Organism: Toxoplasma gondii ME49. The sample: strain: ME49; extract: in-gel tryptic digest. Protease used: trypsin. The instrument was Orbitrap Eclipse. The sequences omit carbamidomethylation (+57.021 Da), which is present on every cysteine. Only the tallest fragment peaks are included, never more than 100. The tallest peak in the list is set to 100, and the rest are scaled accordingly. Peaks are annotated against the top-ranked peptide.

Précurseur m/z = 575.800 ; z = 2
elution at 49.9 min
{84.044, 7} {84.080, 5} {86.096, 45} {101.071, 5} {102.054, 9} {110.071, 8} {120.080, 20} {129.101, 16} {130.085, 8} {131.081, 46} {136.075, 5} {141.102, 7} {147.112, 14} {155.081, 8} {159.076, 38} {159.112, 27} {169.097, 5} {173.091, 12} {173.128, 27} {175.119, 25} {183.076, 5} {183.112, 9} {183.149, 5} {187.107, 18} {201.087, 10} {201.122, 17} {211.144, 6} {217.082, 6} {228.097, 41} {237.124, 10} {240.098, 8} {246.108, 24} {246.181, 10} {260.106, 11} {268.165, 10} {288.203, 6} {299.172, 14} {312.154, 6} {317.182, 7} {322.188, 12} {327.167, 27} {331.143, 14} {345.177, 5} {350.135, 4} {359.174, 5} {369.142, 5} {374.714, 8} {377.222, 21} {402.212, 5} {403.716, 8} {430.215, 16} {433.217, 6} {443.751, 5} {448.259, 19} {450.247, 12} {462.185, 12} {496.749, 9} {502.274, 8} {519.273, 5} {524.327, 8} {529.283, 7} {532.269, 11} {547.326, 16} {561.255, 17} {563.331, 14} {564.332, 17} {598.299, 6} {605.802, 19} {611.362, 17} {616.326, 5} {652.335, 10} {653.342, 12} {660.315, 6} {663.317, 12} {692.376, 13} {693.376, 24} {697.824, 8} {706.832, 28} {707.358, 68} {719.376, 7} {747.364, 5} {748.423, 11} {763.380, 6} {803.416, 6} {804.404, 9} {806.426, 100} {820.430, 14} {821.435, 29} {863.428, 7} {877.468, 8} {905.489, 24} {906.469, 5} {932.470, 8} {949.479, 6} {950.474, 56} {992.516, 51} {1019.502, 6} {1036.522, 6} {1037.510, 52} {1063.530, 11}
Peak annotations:
- immonium K-17, 84.080
- y1-18, 129.101
- y1-17, 130.085
- a2, 131.081
- y1, 147.112
- b2, 159.076
- b3-18, 228.097
- b3, 246.108
- y2, 246.181
- a4, 317.182
- b4-18, 327.167
- CVA internal, 331.143
- b4, 345.177
- VVC internal, 359.174
- y3, 377.222
- y7^2, 403.716
- y4, 448.259
- CVAM internal, 462.185
- y5, 547.326
- y6, 707.358
- y7, 806.426
- y8, 905.489
- y9, 992.516
Possible identities: {"SASVVCVAMVK": "firm"}
Formula: C48H87N13O15S2; Intensity explained: 38%; Backbone bonds with an ion: 9 of 10; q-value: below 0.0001; Order taken from the database: S1-A2